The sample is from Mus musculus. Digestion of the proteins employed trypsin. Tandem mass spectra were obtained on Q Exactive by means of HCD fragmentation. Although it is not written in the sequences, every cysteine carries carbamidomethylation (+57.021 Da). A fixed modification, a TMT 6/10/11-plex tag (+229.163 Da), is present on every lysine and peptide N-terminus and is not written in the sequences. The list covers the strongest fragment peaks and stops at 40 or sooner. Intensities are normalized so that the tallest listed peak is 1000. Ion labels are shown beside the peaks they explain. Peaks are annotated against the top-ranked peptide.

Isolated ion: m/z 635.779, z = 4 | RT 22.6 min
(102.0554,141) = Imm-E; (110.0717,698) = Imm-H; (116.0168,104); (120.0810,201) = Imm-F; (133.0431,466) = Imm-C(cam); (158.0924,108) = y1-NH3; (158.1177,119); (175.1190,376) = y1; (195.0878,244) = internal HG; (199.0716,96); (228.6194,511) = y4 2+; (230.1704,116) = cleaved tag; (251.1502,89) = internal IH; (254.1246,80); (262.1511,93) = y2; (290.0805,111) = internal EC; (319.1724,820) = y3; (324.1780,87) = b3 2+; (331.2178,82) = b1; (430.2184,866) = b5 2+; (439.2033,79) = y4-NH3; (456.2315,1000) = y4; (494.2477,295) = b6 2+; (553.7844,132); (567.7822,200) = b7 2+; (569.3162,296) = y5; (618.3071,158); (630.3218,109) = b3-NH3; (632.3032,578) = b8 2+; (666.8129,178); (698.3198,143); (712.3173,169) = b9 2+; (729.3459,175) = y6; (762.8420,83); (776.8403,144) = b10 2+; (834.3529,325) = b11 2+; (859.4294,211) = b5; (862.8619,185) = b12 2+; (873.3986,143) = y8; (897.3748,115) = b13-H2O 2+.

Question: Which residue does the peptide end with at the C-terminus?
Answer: Arginine, written R.

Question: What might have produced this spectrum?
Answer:
1. TCRPDQFECEDGSCIHGSR 0.99

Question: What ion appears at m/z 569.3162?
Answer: Identity of m/z 569.3162: y5 - the last 5 residues (IHGSR), charge 1+.

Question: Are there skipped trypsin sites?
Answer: None were missed.